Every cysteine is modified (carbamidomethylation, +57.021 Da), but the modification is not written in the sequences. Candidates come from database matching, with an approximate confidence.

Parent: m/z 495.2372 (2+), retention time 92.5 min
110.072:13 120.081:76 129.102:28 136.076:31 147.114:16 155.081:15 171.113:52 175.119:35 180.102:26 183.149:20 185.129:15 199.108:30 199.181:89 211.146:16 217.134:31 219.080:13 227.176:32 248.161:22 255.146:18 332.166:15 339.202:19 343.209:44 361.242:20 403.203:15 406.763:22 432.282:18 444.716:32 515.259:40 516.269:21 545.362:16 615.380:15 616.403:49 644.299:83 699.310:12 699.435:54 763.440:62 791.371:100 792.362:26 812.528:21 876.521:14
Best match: TPFEGDAPR
Match probability: 99%
Chemical formula: C43H64N12O15; Precursor mass error: -1.6 ppm; Intensity explained: 40%; Backbone bonds with an ion: 6 of 8; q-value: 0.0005; Taxon: Cupriavidus metallidurans; Specificity: one end was not made by the enzyme
Assigned peaks:
| m/z | ion |
|---|---|
| 791.37 | y7 |
| 644.30 | y6 |
| 120.08 | immonium F |
| 171.11 | a2 |
| 343.21 | y3 |
| 515.26 | y5 |
| 175.12 | y1 |
| 444.72 | y8^2 |
| 199.11 | b2 |
| 255.15 | y2-NH3 |

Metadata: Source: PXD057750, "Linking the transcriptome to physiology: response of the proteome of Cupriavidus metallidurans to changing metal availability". Origin (species): Cupriavidus metallidurans CH34. Sample details: medium: Tris-buffered mineral salt medium with sodium gluconate. Enzyme: trypsin. Note that the data were acquired on Orbitrap Exploris 480 with HCD fragmentation.